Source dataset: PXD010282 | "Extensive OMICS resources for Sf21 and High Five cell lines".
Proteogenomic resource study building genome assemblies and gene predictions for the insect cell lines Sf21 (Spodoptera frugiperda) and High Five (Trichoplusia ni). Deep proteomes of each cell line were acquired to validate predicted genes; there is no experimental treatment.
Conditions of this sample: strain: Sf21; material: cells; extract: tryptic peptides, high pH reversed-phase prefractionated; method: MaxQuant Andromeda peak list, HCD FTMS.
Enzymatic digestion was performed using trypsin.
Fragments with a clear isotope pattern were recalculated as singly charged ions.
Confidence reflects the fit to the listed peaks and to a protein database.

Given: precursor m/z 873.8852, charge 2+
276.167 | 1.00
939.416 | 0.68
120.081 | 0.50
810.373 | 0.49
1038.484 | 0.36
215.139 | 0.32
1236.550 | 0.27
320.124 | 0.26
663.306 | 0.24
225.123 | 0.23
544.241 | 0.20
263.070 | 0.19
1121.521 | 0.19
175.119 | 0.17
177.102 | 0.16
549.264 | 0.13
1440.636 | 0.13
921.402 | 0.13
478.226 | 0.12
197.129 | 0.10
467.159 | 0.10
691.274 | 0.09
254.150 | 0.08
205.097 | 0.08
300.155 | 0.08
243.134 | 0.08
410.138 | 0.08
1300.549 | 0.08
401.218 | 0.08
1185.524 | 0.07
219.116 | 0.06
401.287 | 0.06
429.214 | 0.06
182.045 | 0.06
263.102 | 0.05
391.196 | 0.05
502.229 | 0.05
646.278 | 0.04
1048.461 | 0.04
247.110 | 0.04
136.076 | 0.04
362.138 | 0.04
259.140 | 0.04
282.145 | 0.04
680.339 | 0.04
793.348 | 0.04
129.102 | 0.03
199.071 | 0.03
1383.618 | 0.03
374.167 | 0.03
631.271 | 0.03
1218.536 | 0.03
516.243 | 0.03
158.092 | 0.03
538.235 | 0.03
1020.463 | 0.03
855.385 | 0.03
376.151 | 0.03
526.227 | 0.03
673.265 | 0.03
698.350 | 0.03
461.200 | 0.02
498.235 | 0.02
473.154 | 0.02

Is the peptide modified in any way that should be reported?
Yes. On the peptide: oxidation on M6.

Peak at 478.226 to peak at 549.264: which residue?
Measured gap 71.038 versus residue mass 71.037: a match to alanine (A).

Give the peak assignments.
- y1, 175.119
- y2, 276.167
- y3, 391.196
- y4, 478.226
- y5, 549.264
- y6, 663.306
- y7, 810.373
- y8, 939.416
- y9, 1038.484
- y10, 1185.524
- y11, 1300.549
- b2, 243.134
- b3, 300.155
- y1-17, 158.092
- y2-17, 259.140
- y3-17, 374.167
- y4-17, 461.200
- y6-17, 646.278
- y7-17, 793.348
- y8-18, 921.402
- y10-64, 1121.521
- y11-64, 1236.550
- y12-64, 1383.618
- y13-64, 1440.636
- b2-18, 225.123
- b3-18, 282.145
- b4-18, 429.214
- b5-18, 544.241
- b6-18, 691.274
- b9-64, 1020.463
- a2, 215.139
- int GF-28, 177.102
- int GF, 205.097
- int M(+15.99)V-28, 219.116
- int M(+15.99)V, 247.110
- int DM(+15.99), 263.070
- int FD, 263.102
- int GFD, 320.124
- int DM(+15.99)V, 362.138
- int M(+15.99)VE, 376.151
- int FDM(+15.99), 410.138
- int GFDM(+15.99), 467.159
- immonium F, 120.081

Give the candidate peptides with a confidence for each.
1. ELGFDM(+15.99)VEFNASDTR	high

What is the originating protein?
Replication factor C subunit 1 (SFRICE_016820, A0A2H1VJ44, Spodoptera frugiperda), residues 680 to 694 (shared; other genes: 1).